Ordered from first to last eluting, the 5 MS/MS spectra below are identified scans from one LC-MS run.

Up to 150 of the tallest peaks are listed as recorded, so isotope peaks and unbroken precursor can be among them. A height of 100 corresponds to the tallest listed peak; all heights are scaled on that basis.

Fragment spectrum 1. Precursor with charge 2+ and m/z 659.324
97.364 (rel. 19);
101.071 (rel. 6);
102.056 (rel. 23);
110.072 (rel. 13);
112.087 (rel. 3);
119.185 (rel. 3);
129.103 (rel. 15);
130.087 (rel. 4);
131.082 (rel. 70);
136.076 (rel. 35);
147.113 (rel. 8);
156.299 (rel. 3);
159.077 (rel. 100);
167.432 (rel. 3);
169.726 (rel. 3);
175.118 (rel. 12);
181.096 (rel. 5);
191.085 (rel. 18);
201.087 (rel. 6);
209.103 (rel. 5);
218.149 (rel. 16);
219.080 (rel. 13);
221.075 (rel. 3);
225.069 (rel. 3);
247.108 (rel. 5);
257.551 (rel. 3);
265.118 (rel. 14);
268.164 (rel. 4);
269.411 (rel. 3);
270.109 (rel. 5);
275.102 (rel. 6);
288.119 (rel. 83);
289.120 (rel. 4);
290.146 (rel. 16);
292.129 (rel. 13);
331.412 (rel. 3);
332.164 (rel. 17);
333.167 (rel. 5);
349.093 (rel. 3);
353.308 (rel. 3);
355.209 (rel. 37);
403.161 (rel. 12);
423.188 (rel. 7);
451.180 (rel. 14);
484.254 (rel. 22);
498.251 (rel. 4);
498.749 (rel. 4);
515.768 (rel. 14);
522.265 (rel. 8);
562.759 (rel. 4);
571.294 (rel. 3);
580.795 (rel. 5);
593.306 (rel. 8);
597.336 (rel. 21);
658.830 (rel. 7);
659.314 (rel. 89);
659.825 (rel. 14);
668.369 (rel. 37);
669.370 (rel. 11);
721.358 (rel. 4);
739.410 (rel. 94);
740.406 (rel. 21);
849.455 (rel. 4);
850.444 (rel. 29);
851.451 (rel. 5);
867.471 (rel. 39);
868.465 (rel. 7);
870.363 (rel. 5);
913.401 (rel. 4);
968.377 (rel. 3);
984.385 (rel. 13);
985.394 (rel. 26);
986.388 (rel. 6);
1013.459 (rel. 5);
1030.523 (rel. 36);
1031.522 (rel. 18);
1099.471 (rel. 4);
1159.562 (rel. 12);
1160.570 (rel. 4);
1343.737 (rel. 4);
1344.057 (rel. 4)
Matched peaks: y1 (147.113), y2 (218.149), y3 (355.209), y4 (484.254), y5 (597.336), y6 (668.369), y7 (739.410), y8 (867.471), y9 (1030.523), y9^2+ (515.768), y10 (1159.562), b2 (159.077), b3 (288.119), b4 (451.180), y1-H2O (129.103), y1-NH3 (130.087), y8-H2O (849.455), y8-NH3 (850.444), y10-H2O^2+ (571.294), b3-H2O (270.109), a2 (131.082), a4 (423.188), int(AE) (201.087), int(HA) (209.103), int(YQ) (292.129), immonium Q (101.071), immonium E (102.056), immonium H (110.072), immonium Y (136.076), b3 iso1 (289.120), y6 iso1 (669.370), y8-NH3 iso1 (851.451), y9 iso1 (1031.522), y10 iso1 (1160.570)
Putative peptide: SAEYQAALEHAK (confidence 99%)
Formula: C57H88N16O20
Monoisotopic mass: 1316.6361 Da

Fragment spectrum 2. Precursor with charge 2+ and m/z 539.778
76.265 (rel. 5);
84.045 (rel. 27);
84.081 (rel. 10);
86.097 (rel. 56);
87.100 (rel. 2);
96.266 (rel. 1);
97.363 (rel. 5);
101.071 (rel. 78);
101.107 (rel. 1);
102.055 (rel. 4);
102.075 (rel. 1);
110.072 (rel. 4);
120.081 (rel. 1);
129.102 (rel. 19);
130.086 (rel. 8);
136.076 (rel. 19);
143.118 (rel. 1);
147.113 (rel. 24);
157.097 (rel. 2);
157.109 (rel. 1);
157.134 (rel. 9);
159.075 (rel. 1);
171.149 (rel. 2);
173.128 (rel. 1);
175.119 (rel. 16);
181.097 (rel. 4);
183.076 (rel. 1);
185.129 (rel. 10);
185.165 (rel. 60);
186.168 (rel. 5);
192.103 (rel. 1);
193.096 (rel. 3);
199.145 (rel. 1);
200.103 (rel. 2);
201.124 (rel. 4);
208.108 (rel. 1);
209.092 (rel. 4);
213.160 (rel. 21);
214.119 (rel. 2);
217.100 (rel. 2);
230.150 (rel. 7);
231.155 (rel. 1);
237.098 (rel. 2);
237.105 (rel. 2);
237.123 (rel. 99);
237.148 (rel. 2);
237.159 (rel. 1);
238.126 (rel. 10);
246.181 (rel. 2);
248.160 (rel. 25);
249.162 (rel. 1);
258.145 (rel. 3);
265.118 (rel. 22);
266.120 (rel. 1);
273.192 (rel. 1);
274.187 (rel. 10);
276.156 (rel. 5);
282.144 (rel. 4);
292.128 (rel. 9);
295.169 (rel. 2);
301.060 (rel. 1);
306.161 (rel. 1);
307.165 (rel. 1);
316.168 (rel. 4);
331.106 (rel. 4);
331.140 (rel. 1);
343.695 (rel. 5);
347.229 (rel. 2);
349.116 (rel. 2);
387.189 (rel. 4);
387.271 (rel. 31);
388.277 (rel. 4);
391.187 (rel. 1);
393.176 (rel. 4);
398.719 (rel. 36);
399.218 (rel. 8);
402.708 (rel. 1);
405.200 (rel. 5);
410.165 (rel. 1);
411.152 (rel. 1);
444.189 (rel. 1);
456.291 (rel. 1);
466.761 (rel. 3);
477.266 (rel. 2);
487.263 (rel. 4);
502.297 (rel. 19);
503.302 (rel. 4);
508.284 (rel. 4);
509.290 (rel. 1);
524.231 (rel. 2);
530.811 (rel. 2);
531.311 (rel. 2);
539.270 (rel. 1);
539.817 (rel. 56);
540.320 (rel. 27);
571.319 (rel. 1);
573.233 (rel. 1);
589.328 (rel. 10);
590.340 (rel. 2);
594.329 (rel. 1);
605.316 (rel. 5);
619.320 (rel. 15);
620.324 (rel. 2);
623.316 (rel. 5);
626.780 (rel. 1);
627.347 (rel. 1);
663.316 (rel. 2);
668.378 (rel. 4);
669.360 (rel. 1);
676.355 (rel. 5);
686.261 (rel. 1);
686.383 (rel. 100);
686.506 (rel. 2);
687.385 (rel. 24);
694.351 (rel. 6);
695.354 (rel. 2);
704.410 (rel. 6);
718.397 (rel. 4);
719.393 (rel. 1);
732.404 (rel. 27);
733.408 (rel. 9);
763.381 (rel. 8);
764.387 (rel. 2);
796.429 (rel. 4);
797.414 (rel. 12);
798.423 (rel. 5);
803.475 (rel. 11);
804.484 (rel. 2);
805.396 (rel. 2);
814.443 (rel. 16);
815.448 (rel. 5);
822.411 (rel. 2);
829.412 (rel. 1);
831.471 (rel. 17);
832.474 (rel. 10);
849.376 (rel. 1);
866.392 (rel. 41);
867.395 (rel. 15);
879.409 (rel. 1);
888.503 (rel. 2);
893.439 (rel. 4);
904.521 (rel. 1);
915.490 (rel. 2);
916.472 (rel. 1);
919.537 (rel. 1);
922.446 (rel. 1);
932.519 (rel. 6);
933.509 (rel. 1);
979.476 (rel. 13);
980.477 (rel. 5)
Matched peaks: y1 (147.113), y2 (276.156), y3 (405.200), y5 (605.316), y6 (676.355), y7 (763.381), y8 (866.392), y9 (979.476), b2 (213.160), b3 (316.168), y1-H2O (129.102), y1-NH3 (130.086), y2-H2O (258.145), y3-H2O (387.189), a2 (185.165), int(CSAS) (349.116), immonium E-H2O (84.045), immonium K-NH3 (84.081), immonium L/I (86.097), immonium K (101.107), immonium E (102.055), immonium L/I iso1 (87.100), a2 iso1 (186.168), y7 iso1 (764.387), y8 iso1 (867.395), y9 iso1 (980.477)
Putative peptide: VLCSASIEEK (confidence 90%)

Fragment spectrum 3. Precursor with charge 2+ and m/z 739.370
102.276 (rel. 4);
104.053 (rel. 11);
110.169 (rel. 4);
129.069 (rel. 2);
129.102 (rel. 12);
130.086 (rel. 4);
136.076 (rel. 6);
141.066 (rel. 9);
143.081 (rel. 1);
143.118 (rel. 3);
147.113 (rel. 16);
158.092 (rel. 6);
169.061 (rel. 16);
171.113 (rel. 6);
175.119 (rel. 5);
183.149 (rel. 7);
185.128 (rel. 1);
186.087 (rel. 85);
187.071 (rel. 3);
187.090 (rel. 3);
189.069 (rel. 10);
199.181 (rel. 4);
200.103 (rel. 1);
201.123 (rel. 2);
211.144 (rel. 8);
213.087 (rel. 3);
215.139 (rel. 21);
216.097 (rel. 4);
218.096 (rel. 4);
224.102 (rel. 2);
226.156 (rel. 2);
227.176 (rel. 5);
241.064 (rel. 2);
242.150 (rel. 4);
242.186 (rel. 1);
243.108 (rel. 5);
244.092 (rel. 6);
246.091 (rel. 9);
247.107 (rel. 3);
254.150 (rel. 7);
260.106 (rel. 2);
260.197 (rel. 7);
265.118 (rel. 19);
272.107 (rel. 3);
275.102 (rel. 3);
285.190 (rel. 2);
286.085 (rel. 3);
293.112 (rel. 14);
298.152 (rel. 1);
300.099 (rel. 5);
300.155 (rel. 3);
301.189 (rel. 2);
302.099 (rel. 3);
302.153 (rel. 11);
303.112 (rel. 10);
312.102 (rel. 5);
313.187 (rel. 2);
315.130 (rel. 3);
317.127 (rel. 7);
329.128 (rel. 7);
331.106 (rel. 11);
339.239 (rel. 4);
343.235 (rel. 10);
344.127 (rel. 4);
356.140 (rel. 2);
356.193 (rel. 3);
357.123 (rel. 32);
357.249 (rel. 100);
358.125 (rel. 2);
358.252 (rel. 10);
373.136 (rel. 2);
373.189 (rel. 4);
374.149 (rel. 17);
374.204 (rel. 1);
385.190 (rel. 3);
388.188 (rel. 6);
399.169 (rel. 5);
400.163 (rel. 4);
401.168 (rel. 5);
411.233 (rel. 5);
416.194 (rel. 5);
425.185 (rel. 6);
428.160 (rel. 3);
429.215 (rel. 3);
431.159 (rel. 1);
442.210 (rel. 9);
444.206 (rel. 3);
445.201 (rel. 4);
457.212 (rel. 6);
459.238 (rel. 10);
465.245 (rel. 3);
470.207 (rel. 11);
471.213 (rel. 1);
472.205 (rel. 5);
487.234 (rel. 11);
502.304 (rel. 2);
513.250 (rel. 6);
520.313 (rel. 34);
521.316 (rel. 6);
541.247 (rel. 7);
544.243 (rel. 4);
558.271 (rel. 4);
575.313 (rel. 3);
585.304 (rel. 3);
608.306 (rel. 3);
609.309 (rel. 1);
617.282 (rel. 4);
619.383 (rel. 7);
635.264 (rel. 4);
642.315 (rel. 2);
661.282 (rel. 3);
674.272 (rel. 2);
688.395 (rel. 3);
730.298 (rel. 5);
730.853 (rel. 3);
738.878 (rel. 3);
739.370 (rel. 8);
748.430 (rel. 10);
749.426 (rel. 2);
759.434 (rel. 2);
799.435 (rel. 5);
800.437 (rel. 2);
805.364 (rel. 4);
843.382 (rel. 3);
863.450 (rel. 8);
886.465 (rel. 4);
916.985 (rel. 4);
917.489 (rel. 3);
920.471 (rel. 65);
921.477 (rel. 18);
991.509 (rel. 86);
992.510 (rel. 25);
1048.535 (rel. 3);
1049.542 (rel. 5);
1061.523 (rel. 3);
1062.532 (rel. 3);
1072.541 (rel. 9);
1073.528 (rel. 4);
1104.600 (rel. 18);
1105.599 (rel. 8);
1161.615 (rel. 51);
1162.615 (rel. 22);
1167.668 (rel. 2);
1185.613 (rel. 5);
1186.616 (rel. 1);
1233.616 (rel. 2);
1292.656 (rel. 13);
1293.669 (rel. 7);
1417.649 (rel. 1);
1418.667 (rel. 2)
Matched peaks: y1 (147.113), y2 (260.197), y3 (357.249), y4 (520.313), y5 (619.383), y6 (748.430), y7 (863.450), y8 (920.471), y9 (991.509), y10 (1104.600), y11 (1161.615), y12 (1292.656), b2 (186.087), b3 (317.127), b4 (374.149), b5 (487.234), b6 (558.271), y1-H2O (129.102), y1-NH3 (130.086), y2-H2O (242.186), y3-H2O (339.239), y4-H2O (502.304), b2-NH3 (169.061), b3-NH3 (300.099), b4-H2O (356.140), b4-NH3 (357.123), b5-NH3 (470.207), b6-NH3 (541.247), a2 (158.092), a5 (459.238), precursor-NH3^2+ (730.853), precursor^2+ (739.370), int(GL-CO) (143.118), int(GL) (171.113), int(PL-CO) (183.149), int(LA) (185.128), int(MG) (189.069), int(PL) (211.144), int(NM-CO) (218.096), int(GLA) (242.150), int(AGD) (244.092), int(NM) (246.091), int(GDE) (302.099), int(MGL) (302.153), int(NMG) (303.112), int(AGDE) (373.136), int(MGLA) (373.189), int(GDEV) (401.168), int(NMGL) (416.194), immonium M (104.053), immonium Y (136.076), b2 iso1 (187.090), b4-NH3 iso1 (358.125), y3 iso1 (358.252), b5-NH3 iso1 (471.213), y4 iso1 (521.316), y8 iso1 (921.477), y9 iso1 (992.510), y10 iso1 (1105.599), y11 iso1 (1162.615), y12 iso1 (1293.669)
Putative peptide: ANMGLAGDEVYPLK (confidence 99%)
Formula: C65H104N16O21S
Monoisotopic mass: 1476.7283 Da

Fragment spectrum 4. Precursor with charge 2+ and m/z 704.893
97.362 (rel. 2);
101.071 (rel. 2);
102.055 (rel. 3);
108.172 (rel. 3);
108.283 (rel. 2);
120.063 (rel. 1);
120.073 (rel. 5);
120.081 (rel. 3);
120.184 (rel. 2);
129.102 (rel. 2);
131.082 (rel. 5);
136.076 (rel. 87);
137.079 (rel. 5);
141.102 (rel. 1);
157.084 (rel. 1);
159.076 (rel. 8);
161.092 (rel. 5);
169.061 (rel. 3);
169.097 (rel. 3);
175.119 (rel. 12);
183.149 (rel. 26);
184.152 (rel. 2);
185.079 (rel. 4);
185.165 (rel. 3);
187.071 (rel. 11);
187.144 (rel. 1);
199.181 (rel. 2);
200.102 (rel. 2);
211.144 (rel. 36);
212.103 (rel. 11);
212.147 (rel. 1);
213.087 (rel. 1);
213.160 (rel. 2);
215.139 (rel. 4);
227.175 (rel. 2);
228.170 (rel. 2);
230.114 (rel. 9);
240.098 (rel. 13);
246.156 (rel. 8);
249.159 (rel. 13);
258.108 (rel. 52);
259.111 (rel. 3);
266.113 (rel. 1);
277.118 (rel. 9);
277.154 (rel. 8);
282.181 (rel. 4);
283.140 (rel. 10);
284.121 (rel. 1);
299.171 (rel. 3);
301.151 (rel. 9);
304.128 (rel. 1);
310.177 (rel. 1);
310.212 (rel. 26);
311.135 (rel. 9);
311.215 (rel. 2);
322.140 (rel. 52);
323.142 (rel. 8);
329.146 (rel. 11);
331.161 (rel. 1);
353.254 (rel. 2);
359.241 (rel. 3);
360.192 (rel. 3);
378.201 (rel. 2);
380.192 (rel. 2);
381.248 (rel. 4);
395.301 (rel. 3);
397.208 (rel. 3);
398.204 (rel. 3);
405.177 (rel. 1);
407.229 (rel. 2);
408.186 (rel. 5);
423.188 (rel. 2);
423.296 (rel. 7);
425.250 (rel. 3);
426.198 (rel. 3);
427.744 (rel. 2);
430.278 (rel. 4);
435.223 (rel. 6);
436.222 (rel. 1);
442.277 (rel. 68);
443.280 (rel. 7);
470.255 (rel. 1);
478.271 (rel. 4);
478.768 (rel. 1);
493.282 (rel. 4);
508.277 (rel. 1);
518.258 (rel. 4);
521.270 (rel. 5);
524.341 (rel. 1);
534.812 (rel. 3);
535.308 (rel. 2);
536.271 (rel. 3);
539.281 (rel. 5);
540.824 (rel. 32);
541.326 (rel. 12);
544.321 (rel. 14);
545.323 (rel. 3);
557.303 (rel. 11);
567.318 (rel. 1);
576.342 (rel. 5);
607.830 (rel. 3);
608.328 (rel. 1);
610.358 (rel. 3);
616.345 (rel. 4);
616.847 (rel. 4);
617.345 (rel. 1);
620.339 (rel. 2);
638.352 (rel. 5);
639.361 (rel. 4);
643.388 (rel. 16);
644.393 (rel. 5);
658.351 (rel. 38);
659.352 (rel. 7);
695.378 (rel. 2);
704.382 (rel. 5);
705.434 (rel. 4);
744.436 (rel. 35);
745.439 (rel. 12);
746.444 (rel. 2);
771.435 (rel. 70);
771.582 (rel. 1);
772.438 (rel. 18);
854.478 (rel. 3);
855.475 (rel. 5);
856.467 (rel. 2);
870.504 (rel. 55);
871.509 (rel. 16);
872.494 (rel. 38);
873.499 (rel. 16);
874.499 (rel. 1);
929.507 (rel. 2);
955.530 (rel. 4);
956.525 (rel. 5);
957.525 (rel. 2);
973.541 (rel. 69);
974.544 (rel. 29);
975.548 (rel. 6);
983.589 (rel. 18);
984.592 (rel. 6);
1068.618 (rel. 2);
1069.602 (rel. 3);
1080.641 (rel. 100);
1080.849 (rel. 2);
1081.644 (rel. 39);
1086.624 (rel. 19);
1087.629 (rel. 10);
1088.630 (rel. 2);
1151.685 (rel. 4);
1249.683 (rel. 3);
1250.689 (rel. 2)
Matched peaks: y1 (175.119), y2 (246.156), y4 (442.277), y5 (557.303), y6 (658.351), y7 (771.435), y8 (870.504), y9 (983.589), y10 (1080.641), y10^2+ (540.824), y11 (1151.685), y11^2+ (576.342), b2 (187.071), b3 (258.108), b4 (329.146), b5 (426.198), b6 (539.281), b7 (638.352), y4-NH3 (425.250), b2-H2O (169.061), b3-H2O (240.098), b4-H2O (311.135), b5-H2O (408.186), b6-H2O (521.270), b7-H2O (620.339), a1 (102.055), a2 (159.076), a3 (230.114), a4 (301.151), a5 (398.204), a7 (610.358), int(AP-CO) (141.102), int(AP) (169.097), int(PL-CO) (183.149), int(LV-CO) (185.165), int(IT-CO) (187.144), int(GAA) (200.102), int(PL) (211.144), int(DP) (213.087), int(LV) (213.160), int(IT) (215.139), int(APL) (282.181), int(PLV) (310.212), int(APLV) (381.248), int(PLVI) (423.296), int(PLVIT) (524.341), int(PL-CO) iso1 (184.152), int(PL) iso1 (212.147), b3 iso1 (259.111), int(PLV) iso1 (311.215), y4 iso1 (443.280), y10^2+ iso1 (541.326), b7 iso1 (639.361), y6 iso1 (659.352), y7 iso1 (772.438), y8 iso1 (871.509), y9 iso1 (984.592), y10 iso1 (1081.644)
Putative peptide: EGAAPLVITDPVAR (confidence 99%)
Formula: C62H105N17O20
Monoisotopic mass: 1407.7722 Da

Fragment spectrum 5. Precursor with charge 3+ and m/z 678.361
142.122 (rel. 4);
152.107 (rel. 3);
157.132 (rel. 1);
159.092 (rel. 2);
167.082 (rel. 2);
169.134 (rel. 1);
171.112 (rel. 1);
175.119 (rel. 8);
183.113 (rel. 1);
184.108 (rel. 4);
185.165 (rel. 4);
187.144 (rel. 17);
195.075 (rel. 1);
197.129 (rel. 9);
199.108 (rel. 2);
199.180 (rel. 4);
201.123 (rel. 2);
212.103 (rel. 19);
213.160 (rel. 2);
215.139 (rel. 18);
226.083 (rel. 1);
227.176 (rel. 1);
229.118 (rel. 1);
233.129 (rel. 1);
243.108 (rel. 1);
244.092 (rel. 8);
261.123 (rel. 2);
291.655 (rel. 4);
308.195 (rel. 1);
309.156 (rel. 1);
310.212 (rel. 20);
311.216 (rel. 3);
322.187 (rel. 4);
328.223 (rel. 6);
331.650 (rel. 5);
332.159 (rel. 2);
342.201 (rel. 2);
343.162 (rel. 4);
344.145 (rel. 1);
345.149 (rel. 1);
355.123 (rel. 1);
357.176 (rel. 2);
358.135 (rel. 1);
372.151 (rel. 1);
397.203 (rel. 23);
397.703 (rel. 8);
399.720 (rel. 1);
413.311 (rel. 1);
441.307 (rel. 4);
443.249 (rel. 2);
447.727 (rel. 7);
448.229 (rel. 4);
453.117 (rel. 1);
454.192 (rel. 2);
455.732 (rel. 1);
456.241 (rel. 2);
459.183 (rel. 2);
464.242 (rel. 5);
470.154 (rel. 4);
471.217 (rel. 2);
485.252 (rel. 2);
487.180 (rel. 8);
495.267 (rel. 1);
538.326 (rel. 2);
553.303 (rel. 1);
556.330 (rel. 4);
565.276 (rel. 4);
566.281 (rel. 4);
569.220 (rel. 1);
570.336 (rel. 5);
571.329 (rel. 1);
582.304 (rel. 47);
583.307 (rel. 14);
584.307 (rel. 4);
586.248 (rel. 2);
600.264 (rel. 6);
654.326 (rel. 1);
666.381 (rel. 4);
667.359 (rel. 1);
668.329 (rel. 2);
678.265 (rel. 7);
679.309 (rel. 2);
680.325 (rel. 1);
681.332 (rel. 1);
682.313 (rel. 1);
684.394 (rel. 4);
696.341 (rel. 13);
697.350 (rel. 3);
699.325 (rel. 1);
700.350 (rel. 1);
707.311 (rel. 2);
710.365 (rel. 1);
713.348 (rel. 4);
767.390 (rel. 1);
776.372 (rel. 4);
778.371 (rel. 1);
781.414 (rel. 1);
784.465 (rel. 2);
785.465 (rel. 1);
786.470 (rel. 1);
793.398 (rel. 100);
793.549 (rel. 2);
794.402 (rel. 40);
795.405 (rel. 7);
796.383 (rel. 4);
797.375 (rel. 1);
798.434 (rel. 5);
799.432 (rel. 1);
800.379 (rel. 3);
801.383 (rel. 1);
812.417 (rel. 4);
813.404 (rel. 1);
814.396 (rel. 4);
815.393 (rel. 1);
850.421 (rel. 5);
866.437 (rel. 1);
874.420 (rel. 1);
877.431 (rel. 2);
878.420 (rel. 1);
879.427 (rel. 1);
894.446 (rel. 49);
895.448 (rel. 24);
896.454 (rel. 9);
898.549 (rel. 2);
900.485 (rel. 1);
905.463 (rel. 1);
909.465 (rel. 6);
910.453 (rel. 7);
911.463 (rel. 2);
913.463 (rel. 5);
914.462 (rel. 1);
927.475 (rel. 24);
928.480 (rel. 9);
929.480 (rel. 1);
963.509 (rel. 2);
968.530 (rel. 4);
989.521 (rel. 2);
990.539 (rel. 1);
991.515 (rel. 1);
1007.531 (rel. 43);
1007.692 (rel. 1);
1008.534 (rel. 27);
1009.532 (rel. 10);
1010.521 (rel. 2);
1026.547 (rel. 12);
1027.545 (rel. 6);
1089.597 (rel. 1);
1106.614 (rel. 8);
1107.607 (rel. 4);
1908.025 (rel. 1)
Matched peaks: y1 (175.119), y2 (322.187), y3 (485.252), y4 (582.304), y4^2+ (291.655), y5 (696.341), y6 (793.398), y6^2+ (397.203), y7 (894.446), y7^2+ (447.727), y8 (1007.531), b2 (215.139), b3 (328.223), b4 (441.307), b5 (556.330), b6 (684.394), b7 (798.434), b8 (927.475), b9 (1026.547), y4-NH3 (565.276), y6-NH3 (776.372), y8-H2O (989.521), y8-H2O^2+ (495.267), b2-H2O (197.129), b3-H2O (310.212), b5-H2O (538.326), b6-H2O (666.381), b6-NH3 (667.359), b7-NH3 (781.414), b8-H2O (909.465), b8-NH3 (910.453), a2 (187.144), a4 (413.311), int(TP-CO) (171.112), int(PN-CO) (184.108), int(VI-CO) (185.165), int(TP) (199.108), int(LL-CO) (199.180), int(LD-CO) (201.123), int(PN) (212.103), int(VI) (213.160), int(LL) (227.176), int(LD) (229.118), int(PY-CO) (233.129), int(QN) (243.108), int(DQ) (244.092), int(PY) (261.123), int(PNP) (309.156), int(LLD) (342.201), int(NEV) (343.162), int(LDQ) (357.176), int(DQN) (358.135), int(QNE) (372.151), int(TLLD) (443.249), int(LDQN) (471.217), int(DQNE) (487.180), b3-H2O iso1 (311.216), y6^2+ iso1 (397.703), y7^2+ iso1 (448.229), y4 iso1 (583.307), y4 iso2 (584.307), y5 iso1 (697.350), y6 iso1 (794.402), y6 iso2 (795.405), b7 iso1 (799.432), y7 iso1 (895.448), y7 iso2 (896.454), b8-NH3 iso1 (911.463), b8 iso1 (928.480), b8 iso2 (929.480), y8 iso1 (1008.534), y8 iso2 (1009.532), b9 iso1 (1027.545)
Putative peptide: LTLLDQNEVITPNPYFR (confidence 99%)
Formula: C93H145N23O28
Monoisotopic mass: 2032.0629 Da

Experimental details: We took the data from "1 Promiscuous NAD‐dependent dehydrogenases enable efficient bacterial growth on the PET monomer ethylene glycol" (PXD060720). The sample was sourced from Paracoccus denitrificans SD1. Digestion enzyme: trypsin. The mass spectrometer used was Orbitrap Exploris 480, with HCD as the fragmentation method.